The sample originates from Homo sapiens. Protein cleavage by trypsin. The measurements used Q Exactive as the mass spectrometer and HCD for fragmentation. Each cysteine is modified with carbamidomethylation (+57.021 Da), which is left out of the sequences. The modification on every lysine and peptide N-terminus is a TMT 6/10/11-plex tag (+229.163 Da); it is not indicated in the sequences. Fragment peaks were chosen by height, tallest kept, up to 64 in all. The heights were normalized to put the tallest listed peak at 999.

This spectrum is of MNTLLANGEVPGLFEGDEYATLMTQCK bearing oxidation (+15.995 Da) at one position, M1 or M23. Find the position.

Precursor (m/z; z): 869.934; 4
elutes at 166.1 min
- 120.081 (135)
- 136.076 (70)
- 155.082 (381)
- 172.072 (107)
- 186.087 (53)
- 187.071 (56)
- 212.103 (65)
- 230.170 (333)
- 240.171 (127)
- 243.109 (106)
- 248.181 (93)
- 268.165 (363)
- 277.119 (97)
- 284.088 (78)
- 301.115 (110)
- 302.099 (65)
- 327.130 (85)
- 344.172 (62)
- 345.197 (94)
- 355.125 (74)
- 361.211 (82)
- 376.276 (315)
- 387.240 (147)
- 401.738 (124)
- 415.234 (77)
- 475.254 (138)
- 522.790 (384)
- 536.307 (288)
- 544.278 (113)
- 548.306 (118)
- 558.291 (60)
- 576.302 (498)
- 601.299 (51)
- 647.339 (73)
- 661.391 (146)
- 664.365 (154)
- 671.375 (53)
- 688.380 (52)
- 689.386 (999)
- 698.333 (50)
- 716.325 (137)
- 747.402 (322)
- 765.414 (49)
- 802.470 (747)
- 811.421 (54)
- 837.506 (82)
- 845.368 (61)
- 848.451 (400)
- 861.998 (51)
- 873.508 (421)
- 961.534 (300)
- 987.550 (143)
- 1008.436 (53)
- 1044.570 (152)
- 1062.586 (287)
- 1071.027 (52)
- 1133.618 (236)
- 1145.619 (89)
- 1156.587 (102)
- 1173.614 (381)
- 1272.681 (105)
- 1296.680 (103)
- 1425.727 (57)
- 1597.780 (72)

The modification is placed on M23, which gives MNTLLANGEVPGLFEGDEYATLM[Oxidation]TQCK. Ion(s) b3 at 576.302, b4 at 689.386 and b5 at 802.470: match for M23, no match for M1.

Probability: 98%
Peak identities:
  120.08 immonium F
  136.08 immonium Y
  155.08 int(PG)
  172.07 int(NG)
  186.09 int(AN)
  187.07 int(GE)
  230.17 cleaved tag
  243.11 int(ANG)
  268.17 int(PGL)
  277.12 int(FE)
  284.09 int(EGD-H2O)
  301.12 int(NGE)
  302.10 int(EGD)
  361.21 b1
  376.28 y1
  415.23 int(PGLF)
  475.25 b2
  536.31 y2
  544.28 int(PGLFE)
  548.31 a3
  558.29 b3-H2O
  576.30 b3
  601.30 int(PGLFEG)
  647.34 y3-NH3
  661.39 a4
  664.37 y3
  671.38 b4-H2O
  689.39 b4
  747.40 y4-H2O
  765.41 y4
  802.47 b5
  848.45 y5-CH4SO
  873.51 b6
  961.53 y6-CH4SO
  987.55 b7
  1044.57 b8
  1062.59 y7-CH4SO
  1133.62 y8-CH4SO
  1145.62 a9
  1156.59 b9-NH3
  1173.61 b9
  1272.68 b10
  1296.68 y9-CH4SO
  1425.73 y10-CH4SO
  1597.78 y12-CH4SO